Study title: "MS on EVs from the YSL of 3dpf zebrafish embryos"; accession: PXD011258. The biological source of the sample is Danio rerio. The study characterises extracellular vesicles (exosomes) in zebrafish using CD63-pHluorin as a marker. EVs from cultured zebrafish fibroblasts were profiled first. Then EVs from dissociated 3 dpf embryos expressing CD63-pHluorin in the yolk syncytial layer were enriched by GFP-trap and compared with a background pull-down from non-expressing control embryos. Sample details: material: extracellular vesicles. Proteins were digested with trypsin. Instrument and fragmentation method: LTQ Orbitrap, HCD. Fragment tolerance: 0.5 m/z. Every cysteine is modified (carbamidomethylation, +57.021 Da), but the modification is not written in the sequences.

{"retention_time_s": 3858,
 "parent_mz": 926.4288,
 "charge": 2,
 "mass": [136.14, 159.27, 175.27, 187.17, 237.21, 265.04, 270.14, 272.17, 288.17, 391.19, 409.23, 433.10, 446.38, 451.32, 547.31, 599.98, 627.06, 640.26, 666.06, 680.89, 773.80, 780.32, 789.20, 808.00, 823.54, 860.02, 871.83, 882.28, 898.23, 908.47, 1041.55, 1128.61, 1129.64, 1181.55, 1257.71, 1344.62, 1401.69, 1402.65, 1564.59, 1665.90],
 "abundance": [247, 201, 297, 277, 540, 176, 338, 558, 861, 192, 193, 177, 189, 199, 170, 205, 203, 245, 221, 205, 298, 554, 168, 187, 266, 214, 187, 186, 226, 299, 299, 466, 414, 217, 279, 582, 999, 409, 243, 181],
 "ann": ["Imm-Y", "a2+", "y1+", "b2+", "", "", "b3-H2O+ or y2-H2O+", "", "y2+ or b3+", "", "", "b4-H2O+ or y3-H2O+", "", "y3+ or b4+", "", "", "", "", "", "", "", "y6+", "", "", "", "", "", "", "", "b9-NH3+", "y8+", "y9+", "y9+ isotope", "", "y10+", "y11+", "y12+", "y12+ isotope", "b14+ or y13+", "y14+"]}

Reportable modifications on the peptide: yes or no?
Nope.

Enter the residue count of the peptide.
It has 16 residues.

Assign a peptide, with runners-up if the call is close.
  SVTYGSESNFNSQYLR [secure, 99%]

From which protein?
Apolipoprotein Bb, tandem duplicate 1 isoform X1 (apobb.1, A0A8M2B7H0), residues 1762 to 1777.

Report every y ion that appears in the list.
y1, y6, y8, y9, y10, y11, y12 and y14.